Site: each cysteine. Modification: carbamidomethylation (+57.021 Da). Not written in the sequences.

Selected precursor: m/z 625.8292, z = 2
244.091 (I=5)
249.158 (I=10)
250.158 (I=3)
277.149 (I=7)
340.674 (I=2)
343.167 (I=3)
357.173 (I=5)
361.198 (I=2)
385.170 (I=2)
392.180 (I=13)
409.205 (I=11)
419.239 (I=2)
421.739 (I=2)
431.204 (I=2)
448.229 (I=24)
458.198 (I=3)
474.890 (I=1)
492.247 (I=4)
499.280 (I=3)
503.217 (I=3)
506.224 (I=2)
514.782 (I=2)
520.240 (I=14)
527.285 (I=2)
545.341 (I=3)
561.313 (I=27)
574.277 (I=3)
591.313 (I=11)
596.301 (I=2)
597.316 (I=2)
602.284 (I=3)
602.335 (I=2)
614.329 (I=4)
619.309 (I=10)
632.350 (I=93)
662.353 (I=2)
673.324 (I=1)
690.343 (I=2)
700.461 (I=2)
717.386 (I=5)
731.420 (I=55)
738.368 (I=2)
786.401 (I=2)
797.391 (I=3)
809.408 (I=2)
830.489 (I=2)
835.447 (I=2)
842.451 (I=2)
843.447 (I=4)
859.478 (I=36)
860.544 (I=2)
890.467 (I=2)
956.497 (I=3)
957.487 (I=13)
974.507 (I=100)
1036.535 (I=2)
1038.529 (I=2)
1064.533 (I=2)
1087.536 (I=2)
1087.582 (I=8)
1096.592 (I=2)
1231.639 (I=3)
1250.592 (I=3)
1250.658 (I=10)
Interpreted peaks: 361.198 [y2 +WR], 448.229 [y3 +S], 561.313 [y4 +L], 632.350 [y5 +A], 731.420 [y6 +V], 859.478 [y7 +Q], 974.507 [y8 +D], 1087.582 [y9 +L], 392.180 [b3 +YLD], 520.240 [b4 +Q], 619.309 [b5 +V], 690.343 [b6 +A], 890.467 [b8 +LS], 431.204 [y3-NH3], 842.451 [y7-NH3], 956.497 [y8-H2O], 957.487 [y8-NH3], 503.217 [b4-NH3], 602.284 [b5-NH3], 673.324 [b6-NH3], 786.401 [b7-NH3], 249.158 [a2], 492.247 [a4], 591.313 [a5], 662.353 [a6], 1250.658 [precursor], 244.091 [DQ internal]
Peptide: YLDQVALSWR
Estimated confidence: confident
Formula: C58H87N15O16
Theoretical neutral mass: 1249.6455 Da
Mass error: -1.3 ppm
Share of listed intensity explained: 82%
Backbone bonds with an ion: 8 of 9
Source protein: Collagen alpha-2(VI) chain (COL6A2, P12110)
Location: 86-95
Measured neutral mass: 1249.644 Da
Peptide ends: one end was not made by the enzyme

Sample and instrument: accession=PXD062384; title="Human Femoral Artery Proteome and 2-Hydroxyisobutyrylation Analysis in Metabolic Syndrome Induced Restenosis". The sample originates from Homo sapiens. Peptides were produced with trypsin as the protease. Mass spectrometer used: timsTOF Pro. Multiply charged fragments may be listed at their singly charged m/z, since the data were charge-deconvoluted.